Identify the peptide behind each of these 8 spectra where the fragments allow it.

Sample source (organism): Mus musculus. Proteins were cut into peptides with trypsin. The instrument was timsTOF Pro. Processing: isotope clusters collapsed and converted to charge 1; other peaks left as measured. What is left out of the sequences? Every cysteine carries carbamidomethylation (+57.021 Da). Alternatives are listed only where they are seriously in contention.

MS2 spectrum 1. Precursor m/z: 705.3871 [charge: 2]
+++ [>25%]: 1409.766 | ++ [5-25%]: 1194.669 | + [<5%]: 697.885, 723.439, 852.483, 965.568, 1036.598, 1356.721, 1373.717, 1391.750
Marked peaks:
y5: 723.439
y6: 852.483
y7: 965.568
y8: 1036.598
y10: 1194.669
prec: 1409.766
Interpretation: SQGTALEK[hydroxyisobutyryl]YAKK [very weak, 20%]; SQGTALEKYAK[hydroxyisobutyryl]K [very weak, 20%]
Neutral mass: 1408.760 Da

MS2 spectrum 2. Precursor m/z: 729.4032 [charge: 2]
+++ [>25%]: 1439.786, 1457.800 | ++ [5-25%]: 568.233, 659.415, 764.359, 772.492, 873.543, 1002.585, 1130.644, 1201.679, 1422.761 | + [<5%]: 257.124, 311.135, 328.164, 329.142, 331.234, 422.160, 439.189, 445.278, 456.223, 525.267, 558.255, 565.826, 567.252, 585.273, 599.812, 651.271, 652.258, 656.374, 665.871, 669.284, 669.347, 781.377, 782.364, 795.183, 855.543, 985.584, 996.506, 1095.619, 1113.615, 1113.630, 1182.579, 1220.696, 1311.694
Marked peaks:
y3: 331.234
y4: 445.278
y5: 659.415
y6: 772.492
y7: 873.543
y8: 1002.585
y9: 1130.644
y9++: 565.826
y10: 1201.679
b2: 257.124
b3: 328.164
b4: 456.223
b10++: 599.812
b11: 1311.694
y7-H2O: 855.543
y9-NH3: 1113.615
y11-H2O++: 656.374
b3-NH3: 311.135
b4-NH3: 439.189
b5-H2O: 567.252
b5-NH3: 568.233
b6-NH3: 669.284
b7-H2O: 781.377
b7-NH3: 782.364
b8-NH3: 996.506
prec: 1457.800
Interpretation: QQAQETLK[hydroxyisobutyryl]NALK [strong, 90%]
Molecular formula: C62H108N18O22; Calculated monoisotopic mass: 1456.7886 Da; Explained intensity: 64%; Neutral mass: 1456.792 Da

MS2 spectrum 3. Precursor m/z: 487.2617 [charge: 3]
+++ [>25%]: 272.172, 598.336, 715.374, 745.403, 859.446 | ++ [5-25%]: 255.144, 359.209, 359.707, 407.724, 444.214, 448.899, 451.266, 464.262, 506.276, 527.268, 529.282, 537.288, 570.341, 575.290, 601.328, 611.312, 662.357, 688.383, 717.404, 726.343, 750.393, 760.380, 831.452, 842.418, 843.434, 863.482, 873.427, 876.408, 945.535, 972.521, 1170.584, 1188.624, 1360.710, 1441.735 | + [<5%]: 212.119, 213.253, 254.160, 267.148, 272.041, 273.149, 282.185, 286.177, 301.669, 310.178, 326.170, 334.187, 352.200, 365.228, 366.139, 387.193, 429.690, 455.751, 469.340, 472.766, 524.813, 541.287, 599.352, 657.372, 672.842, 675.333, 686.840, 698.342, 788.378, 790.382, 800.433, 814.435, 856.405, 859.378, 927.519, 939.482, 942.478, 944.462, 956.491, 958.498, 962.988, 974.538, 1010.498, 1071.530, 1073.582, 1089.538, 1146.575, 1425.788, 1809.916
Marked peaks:
y2: 272.172
y3: 387.193
y5: 601.328
y6: 715.374
y9: 1146.575
y10: 1360.710
b3: 451.266
b4: 598.336
b5: 745.403
b6: 859.446
b7: 972.521
b8: 1073.582
b8++: 537.288
b9: 1188.624
y2-H2O: 254.160
y2-NH3: 255.144
y6-NH3: 698.342
b6-NH3: 842.418
b9-H2O: 1170.584
a4: 570.341
a5: 717.404
a6: 831.452
internal-K[hydroxyisobutyryl]H: 352.200
Interpretation: VK[hydroxyisobutyryl]HFFNITDPR [strong, 90%]
Molecular formula: C68H102N18O18; Calculated monoisotopic mass: 1458.7619 Da; Explained intensity: 59%; Neutral mass: 1458.763 Da

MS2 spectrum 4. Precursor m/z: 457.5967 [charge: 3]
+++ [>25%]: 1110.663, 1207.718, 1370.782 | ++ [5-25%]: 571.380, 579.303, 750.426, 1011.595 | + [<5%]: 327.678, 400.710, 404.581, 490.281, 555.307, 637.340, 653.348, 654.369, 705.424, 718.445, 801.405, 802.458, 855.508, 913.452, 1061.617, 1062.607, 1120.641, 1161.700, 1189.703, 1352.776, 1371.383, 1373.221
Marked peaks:
y4: 571.380
y5: 718.445
y6: 855.508
y8: 1011.595
y9: 1110.663
y10: 1207.718
b6: 653.348
b7++: 400.710
prec: 1370.782
internal-PVGVHF: 637.340
Interpretation: YPVGVHFLPK[hydroxyisobutyryl]K [strong, 85%]
Molecular formula: C68H103N15O15; Calculated monoisotopic mass: 1369.7758 Da; Explained intensity: 85%; Neutral mass: 1369.768 Da

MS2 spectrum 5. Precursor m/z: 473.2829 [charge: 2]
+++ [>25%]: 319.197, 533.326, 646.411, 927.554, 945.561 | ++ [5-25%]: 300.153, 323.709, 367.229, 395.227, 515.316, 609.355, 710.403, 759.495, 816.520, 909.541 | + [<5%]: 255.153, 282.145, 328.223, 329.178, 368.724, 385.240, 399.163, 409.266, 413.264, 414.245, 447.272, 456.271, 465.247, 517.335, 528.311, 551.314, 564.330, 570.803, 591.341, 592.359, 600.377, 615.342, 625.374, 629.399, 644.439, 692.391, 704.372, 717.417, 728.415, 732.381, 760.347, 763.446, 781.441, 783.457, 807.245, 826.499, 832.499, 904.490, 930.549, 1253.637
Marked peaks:
y3: 319.197
y4: 533.326
y5: 646.411
y5++: 323.709
y6: 759.495
y7: 816.520
b3: 300.153
b6: 728.415
y4-H2O: 515.316
b3-H2O: 282.145
b4-H2O: 395.227
b5-H2O: 609.355
b6-H2O: 710.403
b7-H2O: 781.441
prec: 945.561
internal-LK[hydroxyisobutyryl]: 328.223
Interpretation: EGILK[hydroxyisobutyryl]TAK [strong, 90%]
Molecular formula: C42H76N10O14; Calculated monoisotopic mass: 944.5542 Da; Explained intensity: 76%; Neutral mass: 944.551 Da

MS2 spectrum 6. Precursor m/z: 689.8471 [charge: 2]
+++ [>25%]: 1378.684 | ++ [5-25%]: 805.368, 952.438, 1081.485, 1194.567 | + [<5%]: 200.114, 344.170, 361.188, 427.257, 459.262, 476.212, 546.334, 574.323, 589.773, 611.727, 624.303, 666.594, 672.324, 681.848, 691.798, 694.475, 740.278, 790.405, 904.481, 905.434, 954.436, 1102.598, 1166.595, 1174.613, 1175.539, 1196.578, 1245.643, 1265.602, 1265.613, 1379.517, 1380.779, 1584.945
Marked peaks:
y3: 361.188
y4: 476.212
y6: 805.368
y7: 952.438
y8: 1081.485
y9: 1194.567
y10: 1265.602
b4: 427.257
b5: 574.323
b9: 1174.613
b10: 1245.643
y5-H2O: 672.324
y10-H2O++: 624.303
prec: 1378.684
Interpretation: IALEFDK[hydroxyisobutyryl]DRAD [strong, 90%]
Molecular formula: C60H95N15O22; Calculated monoisotopic mass: 1377.6776 Da; Explained intensity: 82%; Neutral mass: 1377.680 Da

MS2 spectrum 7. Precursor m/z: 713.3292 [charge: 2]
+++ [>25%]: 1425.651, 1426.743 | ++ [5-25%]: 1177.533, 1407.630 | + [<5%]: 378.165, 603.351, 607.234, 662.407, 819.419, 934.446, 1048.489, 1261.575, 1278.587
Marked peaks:
y4: 603.351
y6: 819.419
y7: 934.446
y8: 1048.489
y9: 1177.533
y10: 1278.587
b3: 378.165
b5: 607.234
prec: 1425.651
Interpretation: FTENDSEK[hydroxyisobutyryl]VDR [weak, 40%]
Neutral mass: 1424.644 Da

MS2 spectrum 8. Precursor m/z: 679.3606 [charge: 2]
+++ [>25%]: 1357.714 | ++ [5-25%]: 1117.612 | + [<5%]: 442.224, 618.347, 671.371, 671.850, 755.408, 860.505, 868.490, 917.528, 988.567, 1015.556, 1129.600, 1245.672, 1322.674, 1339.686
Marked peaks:
y4: 618.347
y5: 755.408
y6: 868.490
y7: 1015.556
y8: 1129.600
prec: 1357.714
Interpretation: VENFIHK[hydroxyisobutyryl]QEK [very weak, 35%]
Neutral mass: 1356.707 Da